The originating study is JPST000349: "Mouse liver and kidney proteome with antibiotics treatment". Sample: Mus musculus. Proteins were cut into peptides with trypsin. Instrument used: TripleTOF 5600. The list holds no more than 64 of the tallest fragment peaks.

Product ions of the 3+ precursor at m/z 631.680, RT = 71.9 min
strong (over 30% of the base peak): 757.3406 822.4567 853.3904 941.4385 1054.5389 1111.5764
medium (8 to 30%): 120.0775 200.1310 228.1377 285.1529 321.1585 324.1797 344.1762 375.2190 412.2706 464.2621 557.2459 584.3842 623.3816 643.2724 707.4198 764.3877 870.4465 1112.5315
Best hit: NLGTLLGLGLALNSSMYR (prob. 0.90)
Calculated mass: 1892.0190 Da; Protein: Glucose-6-phosphatase catalytic subunit 1 (G6pc1, P35576); Protein positions: 264-281; Protein's organism: Mus musculus; Neutral mass: 1892.018 Da
Assignments: b2 (228.14), b3 (285.15), y2-NH3 (321.16), y6 (757.34), b9-NH3 (822.46), y7-NH3 (853.39), y8 (941.44), y9 (1054.54), y10 (1111.58)